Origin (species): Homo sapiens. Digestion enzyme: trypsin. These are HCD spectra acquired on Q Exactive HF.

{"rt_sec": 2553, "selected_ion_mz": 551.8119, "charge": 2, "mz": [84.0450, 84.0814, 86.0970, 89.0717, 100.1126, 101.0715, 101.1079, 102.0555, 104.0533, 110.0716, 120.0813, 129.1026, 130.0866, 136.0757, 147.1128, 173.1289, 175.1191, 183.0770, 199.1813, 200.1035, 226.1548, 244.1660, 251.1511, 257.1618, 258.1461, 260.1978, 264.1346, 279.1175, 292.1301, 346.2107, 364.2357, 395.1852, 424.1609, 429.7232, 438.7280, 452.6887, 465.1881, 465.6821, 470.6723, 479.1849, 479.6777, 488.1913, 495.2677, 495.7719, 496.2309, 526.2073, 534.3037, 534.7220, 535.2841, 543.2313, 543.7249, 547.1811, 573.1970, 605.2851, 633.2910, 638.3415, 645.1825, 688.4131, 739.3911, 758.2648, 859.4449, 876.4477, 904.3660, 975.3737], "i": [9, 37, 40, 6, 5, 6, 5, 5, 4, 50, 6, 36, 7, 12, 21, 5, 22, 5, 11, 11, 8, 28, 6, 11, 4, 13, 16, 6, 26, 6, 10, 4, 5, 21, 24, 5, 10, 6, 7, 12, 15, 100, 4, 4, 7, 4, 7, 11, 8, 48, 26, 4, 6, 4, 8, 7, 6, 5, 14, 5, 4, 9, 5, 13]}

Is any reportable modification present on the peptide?
No, none to report.

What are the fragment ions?
147.1128 (y1); 244.1660 (y2); 638.3415 (y5); 739.3911 (y6); 876.4477 (y7); 438.7280 (y7^2); 495.2677 (y8^2); 364.2357 (b3); 129.1026 (y1-H2O); 130.0866 (y1-NH3); 226.1548 (y2-H2O); 429.7232 (y7-H2O^2); 199.1813 (a2); 395.1852 (internal-AWH); 496.2309 (internal-HTAW); 84.0814 (K-NH3 immonium); 86.0970 (L/I immonium); 101.1079 (K immonium); 110.0716 (H immonium); 495.7719 (y8^2 iso1)

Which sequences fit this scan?
ILHTAWHPK
P(correct): 0.99

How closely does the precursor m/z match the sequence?
By calculation the m/z is 551.8115, which means an error of +0.8 ppm.

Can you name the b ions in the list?
b3.

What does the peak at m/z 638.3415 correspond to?
The ion y5 gives the peak at m/z 638.3415; it corresponds to the last 5 residues (AWHPK), charge 1+.